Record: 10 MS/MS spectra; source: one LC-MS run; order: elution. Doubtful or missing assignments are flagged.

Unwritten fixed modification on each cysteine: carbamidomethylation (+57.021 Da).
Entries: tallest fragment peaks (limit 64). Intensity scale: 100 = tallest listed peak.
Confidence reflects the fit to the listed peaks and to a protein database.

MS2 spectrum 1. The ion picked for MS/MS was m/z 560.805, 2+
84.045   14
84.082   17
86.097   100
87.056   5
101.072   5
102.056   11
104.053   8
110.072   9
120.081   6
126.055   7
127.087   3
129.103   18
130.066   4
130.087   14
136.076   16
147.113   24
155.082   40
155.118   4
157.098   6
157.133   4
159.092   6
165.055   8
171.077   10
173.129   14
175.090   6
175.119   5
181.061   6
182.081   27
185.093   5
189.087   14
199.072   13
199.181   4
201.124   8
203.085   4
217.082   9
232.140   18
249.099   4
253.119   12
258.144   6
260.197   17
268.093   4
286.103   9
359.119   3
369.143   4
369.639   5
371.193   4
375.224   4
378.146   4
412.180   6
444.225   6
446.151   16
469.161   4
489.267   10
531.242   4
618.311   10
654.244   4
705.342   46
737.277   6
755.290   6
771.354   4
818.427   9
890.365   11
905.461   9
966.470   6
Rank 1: unknown
Observed mass: 1119.595 Da

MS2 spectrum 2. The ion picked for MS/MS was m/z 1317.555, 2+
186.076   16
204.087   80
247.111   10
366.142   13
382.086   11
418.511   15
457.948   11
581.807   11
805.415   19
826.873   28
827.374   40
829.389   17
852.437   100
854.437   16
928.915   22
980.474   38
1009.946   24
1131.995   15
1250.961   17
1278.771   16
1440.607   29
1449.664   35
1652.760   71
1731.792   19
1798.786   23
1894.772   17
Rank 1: no confident match
Observed mass: 2633.095 Da

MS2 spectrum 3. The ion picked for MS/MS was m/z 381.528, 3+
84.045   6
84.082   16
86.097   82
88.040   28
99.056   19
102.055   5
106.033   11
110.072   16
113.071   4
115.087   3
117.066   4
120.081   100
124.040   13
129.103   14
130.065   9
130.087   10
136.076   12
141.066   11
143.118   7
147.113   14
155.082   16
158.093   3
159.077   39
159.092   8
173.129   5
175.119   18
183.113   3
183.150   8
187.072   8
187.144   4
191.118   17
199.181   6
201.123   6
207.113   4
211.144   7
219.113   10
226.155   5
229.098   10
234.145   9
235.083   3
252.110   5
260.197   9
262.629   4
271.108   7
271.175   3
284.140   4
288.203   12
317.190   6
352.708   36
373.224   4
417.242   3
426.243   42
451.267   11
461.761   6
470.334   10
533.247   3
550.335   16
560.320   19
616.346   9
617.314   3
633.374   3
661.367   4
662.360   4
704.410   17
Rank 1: no confident match
Observed mass: 1141.562 Da

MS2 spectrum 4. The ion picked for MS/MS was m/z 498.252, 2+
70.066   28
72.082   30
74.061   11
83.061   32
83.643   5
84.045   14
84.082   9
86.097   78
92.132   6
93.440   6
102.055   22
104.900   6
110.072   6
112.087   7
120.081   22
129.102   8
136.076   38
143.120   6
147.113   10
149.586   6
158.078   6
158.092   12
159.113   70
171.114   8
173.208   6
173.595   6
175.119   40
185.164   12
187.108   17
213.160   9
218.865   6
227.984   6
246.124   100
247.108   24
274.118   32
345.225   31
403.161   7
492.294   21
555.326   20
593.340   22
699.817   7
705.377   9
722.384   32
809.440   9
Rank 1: unassigned
Observed mass: 994.489 Da

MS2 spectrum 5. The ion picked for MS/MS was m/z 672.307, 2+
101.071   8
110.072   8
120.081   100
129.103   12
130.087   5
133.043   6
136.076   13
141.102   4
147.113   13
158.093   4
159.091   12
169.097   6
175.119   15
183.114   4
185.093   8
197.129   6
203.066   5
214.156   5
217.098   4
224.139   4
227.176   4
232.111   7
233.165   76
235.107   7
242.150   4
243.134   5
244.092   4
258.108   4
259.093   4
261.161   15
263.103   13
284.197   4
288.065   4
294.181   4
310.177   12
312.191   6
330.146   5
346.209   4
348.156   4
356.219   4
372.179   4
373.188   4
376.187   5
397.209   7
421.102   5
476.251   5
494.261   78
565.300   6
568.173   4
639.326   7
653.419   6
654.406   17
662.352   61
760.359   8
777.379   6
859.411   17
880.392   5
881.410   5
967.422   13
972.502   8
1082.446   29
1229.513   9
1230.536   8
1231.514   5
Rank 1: no peptide assigned
Observed mass: 1342.599 Da

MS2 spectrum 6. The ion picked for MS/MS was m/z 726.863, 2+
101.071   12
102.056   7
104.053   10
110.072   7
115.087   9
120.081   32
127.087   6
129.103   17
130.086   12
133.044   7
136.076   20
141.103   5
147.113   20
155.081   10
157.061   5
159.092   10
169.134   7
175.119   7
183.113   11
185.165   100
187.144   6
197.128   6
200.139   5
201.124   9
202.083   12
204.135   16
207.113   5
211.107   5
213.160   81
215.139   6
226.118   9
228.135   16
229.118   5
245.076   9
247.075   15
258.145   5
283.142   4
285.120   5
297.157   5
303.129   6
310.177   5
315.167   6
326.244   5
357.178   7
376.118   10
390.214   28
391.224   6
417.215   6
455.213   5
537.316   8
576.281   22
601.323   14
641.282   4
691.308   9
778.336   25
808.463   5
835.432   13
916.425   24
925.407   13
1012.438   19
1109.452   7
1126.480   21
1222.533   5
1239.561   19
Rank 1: not identified
Observed mass: 1451.711 Da

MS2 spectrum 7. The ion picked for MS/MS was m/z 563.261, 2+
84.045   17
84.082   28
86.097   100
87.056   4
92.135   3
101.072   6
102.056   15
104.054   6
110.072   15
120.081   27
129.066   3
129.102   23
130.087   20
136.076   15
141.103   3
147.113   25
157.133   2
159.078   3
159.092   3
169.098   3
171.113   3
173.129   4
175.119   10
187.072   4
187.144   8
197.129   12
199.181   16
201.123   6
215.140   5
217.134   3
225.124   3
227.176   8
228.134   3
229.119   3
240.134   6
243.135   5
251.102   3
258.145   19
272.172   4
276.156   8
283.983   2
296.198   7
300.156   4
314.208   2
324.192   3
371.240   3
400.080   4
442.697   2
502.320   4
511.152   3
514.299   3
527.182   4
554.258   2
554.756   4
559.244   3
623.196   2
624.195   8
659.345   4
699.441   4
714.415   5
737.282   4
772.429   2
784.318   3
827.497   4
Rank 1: no confident match
Observed mass: 1124.507 Da

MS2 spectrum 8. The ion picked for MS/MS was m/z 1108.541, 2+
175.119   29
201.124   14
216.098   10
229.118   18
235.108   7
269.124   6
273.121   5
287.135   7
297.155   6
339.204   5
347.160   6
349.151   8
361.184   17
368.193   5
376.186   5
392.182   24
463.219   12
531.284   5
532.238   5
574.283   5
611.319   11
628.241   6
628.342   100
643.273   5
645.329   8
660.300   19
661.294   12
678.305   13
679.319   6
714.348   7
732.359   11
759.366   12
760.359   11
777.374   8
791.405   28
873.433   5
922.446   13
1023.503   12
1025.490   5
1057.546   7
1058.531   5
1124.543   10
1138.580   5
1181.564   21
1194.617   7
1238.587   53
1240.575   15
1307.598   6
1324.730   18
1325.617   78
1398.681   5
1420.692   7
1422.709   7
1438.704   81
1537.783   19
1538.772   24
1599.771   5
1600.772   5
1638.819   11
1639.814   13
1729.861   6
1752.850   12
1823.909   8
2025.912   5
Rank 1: unknown
Observed mass: 2215.067 Da
Part of the spectrum fits: DLYANTVLSGGTTMYPGIADR (2+), giving y1 175.119, b2 229.118, y3 361.184, b3 392.182, b4 463.219, y6 628.342, b6 678.305, b7 777.374, y7 791.405, y8 922.446, y10 1124.543, y11 1181.564, y12 1238.587, y13 1325.617, y14 1438.704, y16 1638.819, y17 1752.850

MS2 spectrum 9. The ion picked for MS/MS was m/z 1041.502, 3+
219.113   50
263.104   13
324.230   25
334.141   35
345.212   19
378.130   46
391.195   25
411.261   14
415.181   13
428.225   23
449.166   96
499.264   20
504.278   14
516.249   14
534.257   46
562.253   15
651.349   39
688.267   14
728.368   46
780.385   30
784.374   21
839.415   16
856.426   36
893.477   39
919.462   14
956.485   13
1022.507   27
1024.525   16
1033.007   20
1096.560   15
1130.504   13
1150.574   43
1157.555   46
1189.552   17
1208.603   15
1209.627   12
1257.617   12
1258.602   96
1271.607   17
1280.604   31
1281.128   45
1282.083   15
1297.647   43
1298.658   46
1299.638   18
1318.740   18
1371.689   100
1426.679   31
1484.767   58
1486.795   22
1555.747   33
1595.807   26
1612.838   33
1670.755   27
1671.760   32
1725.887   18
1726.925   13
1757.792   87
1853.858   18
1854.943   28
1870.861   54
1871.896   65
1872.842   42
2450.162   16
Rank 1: none found
Observed mass: 3121.484 Da

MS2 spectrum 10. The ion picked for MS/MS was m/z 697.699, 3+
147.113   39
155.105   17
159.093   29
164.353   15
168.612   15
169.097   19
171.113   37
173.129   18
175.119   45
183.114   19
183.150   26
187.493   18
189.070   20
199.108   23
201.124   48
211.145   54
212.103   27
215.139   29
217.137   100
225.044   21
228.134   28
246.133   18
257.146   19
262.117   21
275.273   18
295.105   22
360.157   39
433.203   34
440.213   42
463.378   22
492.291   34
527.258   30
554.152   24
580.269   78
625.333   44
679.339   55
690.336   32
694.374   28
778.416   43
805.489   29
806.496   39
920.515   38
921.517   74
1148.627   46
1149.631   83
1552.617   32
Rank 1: unidentified
Observed mass: 2090.075 Da

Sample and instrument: Protease: trypsin. Fragmentation | HCD.